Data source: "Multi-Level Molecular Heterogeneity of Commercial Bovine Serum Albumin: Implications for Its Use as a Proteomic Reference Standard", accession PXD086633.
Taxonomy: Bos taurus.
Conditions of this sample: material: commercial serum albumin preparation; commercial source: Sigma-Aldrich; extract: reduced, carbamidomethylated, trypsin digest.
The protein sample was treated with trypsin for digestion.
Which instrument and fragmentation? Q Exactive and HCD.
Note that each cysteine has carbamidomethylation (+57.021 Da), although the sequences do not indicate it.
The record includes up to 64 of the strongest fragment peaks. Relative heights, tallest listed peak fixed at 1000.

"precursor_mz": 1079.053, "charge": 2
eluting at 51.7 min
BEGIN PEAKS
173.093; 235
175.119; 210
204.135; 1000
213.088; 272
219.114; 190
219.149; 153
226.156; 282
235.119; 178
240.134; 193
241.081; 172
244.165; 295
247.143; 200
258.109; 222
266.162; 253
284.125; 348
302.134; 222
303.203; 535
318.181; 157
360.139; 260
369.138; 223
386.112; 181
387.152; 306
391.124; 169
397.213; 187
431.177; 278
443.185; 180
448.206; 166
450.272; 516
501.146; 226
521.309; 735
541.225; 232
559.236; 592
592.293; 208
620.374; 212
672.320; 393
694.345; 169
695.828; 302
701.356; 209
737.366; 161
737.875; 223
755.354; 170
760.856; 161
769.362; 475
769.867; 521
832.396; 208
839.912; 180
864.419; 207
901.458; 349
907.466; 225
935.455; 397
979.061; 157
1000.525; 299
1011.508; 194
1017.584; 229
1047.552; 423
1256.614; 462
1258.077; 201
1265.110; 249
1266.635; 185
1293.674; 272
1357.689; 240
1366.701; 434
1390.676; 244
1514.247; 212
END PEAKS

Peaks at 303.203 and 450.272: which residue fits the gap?
The residue matching the gap of 147.069 is phenylalanine (F), residue mass 147.068.

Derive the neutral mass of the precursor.
Applying (m/z − 1.00728) × 2 yields 2156.091 Da.

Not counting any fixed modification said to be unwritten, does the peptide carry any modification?
Yes. To report: oxidation on M10.

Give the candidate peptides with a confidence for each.
ATEEQLKTVM[Oxidation]ENFVAFVGK [firm, 99%]

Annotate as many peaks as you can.
y_2 = 204.14; y_5 = 521.31; b_5 = 559.24; y_3 = 303.20; b_13^2+ isotope = 769.87; y_4 = 450.27; b_13^2+ = 769.36; y_11 = 1256.61; b_6 = 672.32; b_8 = 901.46; b_3-H2O = 284.13; int. EEQ = 387.15; b_12^2+ = 695.83; b_9 = 1000.53; b_4 = 431.18; int. TEE = 360.14; y_12 = 1357.69; b_2 = 173.09; b_5-H2O = 541.23; int. EEQ-H2O = 369.14; b_3 = 302.13; int. EQ = 258.11; y_6 = 620.37; int. FV = 247.14; int. AF = 219.11; b_13-NH3^2+ = 760.86; int. FVA = 318.18; int. FV-CO = 219.15